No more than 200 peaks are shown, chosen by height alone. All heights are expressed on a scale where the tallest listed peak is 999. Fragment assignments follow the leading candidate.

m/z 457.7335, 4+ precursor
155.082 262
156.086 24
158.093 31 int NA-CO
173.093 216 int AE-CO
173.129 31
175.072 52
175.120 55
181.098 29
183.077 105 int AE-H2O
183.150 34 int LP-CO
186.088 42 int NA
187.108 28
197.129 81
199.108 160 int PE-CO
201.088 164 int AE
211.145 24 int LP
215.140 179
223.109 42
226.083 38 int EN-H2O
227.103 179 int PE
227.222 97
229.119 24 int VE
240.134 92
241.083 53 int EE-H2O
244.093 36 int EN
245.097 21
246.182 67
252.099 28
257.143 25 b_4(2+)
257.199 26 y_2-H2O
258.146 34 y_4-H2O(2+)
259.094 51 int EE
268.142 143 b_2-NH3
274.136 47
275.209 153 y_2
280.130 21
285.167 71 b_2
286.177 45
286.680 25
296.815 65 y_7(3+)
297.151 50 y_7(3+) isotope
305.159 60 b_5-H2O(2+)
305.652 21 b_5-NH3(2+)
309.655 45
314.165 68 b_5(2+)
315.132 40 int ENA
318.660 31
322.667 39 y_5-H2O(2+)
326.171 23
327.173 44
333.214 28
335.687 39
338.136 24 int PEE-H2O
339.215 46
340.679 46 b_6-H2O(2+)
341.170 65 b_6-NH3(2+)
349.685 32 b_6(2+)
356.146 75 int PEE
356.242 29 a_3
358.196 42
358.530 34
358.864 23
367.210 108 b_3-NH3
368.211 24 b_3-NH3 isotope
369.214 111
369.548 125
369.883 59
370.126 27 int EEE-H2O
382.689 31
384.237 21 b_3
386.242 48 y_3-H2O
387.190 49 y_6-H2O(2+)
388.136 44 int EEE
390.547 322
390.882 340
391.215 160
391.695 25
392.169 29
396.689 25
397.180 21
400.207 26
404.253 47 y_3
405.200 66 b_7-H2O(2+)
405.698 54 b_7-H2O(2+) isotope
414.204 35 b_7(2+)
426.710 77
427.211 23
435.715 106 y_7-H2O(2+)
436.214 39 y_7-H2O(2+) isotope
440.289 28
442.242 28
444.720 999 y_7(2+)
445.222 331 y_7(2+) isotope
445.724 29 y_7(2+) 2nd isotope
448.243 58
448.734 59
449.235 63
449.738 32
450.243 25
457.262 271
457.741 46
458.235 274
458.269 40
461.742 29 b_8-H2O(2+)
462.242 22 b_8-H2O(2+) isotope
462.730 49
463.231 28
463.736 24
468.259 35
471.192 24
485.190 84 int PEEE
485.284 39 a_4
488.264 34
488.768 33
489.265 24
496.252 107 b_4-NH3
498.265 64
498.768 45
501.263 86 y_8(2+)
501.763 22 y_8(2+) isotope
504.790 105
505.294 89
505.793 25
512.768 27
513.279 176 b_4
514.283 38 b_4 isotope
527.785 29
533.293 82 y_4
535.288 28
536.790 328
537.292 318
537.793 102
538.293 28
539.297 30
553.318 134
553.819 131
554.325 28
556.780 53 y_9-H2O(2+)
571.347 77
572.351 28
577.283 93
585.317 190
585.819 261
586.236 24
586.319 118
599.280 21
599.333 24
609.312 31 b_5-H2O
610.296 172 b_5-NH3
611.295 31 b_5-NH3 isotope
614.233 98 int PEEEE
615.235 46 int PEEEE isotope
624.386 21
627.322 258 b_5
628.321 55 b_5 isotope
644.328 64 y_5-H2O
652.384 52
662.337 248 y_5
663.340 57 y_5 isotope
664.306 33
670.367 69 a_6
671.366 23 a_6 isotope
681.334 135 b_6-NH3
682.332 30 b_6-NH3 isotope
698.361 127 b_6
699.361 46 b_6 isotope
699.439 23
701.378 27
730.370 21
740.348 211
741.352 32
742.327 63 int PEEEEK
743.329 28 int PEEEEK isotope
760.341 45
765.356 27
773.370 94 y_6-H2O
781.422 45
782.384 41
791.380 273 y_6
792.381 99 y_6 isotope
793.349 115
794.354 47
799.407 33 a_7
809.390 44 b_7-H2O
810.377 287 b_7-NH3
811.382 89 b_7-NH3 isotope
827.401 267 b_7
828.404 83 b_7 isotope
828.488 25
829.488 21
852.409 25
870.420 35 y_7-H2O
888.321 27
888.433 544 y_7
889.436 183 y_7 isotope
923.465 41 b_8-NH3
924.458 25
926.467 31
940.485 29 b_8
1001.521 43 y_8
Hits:
#1 QRVENAELPEEEEKK (confidence 0.99)
Molecular formula: C76H126N22O30
Calculated mass: 1826.9010 Da
Intensity explained: 54%
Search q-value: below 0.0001
Protein's organism: Danio rerio
Precursor neutral mass: 1826.905 Da

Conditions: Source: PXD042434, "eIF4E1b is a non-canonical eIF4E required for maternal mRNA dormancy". The sample analysed here came from Danio rerio. Protease for the digest: trypsin. Fragment ions were generated by HCD.